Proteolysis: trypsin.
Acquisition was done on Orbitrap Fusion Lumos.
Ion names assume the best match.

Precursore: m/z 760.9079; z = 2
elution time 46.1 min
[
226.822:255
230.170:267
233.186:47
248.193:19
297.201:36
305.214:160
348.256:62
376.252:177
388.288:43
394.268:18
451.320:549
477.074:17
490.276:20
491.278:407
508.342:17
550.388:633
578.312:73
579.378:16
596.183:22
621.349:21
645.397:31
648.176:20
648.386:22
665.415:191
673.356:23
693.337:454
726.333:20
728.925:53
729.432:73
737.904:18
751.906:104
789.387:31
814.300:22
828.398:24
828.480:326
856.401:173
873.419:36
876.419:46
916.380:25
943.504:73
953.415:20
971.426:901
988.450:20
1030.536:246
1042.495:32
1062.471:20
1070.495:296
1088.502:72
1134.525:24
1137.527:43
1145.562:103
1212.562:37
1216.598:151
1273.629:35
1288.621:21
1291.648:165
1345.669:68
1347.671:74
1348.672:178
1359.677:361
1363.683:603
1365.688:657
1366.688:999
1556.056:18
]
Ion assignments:
- tag ion, 305.21
- a1+, 348.26
- b1+, 376.25
- y1+, 451.32
- b2+, 491.28
- y2+, 550.39
- b3+, 578.31
- y3-NH3+, 648.39
- y3+, 665.42
- b4+, 693.34
- precursor-H2O++, 751.91
- y4+, 828.48
- b5+, 856.40
- y5+, 943.50
- b6-H2O+, 953.42
- b6+, 971.43
- y6+, 1030.54
- a7+, 1042.50
- b7+, 1070.50
- y7+, 1145.56
Likeliest peptide: [+304.2071]-ADSDYDVK[+304.2071], probability 0.99
Molecular formula: C54[13C]14H107N11[15N]4O23
Calculated monoisotopic mass: 1519.8015 Da
Precursor mass error: -0.2 ppm
Bonds covered: 7 of 7
Measured neutral mass: 1519.801 Da
Order not shown by the fragments: none